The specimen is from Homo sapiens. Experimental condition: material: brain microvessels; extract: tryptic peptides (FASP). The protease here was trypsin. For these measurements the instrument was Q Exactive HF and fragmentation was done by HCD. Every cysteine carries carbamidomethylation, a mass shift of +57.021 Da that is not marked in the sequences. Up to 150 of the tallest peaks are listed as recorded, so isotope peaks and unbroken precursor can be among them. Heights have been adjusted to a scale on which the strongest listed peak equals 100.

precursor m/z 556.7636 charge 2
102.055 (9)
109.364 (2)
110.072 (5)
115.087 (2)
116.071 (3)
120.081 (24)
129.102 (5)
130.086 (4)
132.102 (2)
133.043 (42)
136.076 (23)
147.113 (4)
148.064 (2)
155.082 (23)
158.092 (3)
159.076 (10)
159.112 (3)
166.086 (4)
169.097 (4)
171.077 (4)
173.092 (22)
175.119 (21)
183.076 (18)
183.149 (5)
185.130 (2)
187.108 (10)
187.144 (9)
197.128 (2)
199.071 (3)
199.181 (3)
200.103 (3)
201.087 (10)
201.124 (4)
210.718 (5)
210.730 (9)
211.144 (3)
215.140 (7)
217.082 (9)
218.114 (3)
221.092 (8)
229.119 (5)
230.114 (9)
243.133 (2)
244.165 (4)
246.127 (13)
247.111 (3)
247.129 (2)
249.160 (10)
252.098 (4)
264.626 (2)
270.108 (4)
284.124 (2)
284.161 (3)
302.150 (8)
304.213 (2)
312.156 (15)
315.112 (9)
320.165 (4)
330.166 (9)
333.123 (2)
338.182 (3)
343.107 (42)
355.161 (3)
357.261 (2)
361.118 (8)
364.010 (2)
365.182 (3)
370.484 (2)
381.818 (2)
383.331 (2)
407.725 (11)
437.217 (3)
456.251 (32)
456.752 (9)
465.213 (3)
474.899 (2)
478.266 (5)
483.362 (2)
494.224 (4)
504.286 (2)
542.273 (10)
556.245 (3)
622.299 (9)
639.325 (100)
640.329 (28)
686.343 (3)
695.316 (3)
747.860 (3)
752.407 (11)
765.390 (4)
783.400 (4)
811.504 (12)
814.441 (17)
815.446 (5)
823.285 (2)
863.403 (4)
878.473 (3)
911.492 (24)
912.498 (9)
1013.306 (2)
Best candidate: EACLPGFYR
Conf.: confident, 99%
Modifications: only the fixed ones
Chemical formula: C50H73N13O14S
Theoretical neutral mass: 1111.5121 Da
Precursor error: +0.5 ppm
Explained intensity: 51%
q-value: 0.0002
Organism: Homo sapiens
Observed mass: 1111.513 Da
Termini: one end was not made by the enzyme
Residues the ladder does not order: E1-A2, G6-F7
Peak assignments: 102.055 (a1); 120.081 (Imm-F); 133.043 (Imm-C(cam)); 136.076 (Imm-Y); 155.082 (internal-PG); 158.092 (y1-NH3); 173.092 (a2); 175.119 (y1); 183.076 (b2-H2O); 183.149 (internal-LP-CO); 201.087 (b2); 211.144 (internal-LP); 302.150 (internal-PGF); 320.165 (y5++); 333.123 (a3); 338.182 (y2); 343.107 (b3-H2O); 361.118 (b3); 465.213 (internal-PGFY); 542.273 (y4); 622.299 (y5-NH3); 639.325 (y5); 640.329 (y5 isotope); 752.407 (y6)